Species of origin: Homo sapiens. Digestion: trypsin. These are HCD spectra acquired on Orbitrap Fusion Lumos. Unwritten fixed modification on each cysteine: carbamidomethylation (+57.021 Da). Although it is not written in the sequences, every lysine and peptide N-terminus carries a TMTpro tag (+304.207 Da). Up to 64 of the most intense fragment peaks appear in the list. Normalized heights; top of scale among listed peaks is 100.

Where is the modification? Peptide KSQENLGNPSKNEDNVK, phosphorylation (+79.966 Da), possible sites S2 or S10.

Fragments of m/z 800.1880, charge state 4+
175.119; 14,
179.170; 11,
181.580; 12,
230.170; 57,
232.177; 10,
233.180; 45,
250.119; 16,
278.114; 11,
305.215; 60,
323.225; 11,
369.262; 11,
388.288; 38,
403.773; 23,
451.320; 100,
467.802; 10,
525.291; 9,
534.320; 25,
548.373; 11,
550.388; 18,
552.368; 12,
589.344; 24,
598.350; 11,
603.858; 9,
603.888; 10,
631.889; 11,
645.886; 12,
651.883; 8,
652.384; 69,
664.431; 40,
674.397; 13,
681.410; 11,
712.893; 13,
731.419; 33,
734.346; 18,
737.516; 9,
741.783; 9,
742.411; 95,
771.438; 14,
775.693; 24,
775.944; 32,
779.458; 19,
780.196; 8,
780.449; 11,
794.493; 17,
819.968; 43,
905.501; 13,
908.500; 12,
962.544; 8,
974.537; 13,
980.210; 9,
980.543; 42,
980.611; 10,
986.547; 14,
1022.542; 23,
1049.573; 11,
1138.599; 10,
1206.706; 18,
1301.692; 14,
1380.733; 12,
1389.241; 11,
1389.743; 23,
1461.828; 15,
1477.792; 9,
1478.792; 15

The site is S2, and the peptide is written KS(+79.97)QENLGNPSKNEDNVK. ion(s): y8++ at 771.438, y9++ at 819.968 and y11++ at 905.501 | fits: S2 | does not fit: S10.

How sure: 0.99
Identified fragments:
305.215 → whole tag
369.262 → b1++
403.773 → b2-H3PO4++
451.320 → y1
467.802 → b3-H3PO4++
550.388 → y2
589.344 → b5-H3PO4++
645.886 → b6-H3PO4++
664.431 → y3
674.397 → b7-H3PO4++
731.419 → b8-H3PO4++
737.516 → b1
771.438 → y8++
775.693 → precursor-H3PO4++++
775.944 → precursor-H3PO4++++ isotope
779.458 → y4
819.968 → y9++
905.501 → y11++
908.500 → y5
1022.542 → y6
1461.828 → b8-H3PO4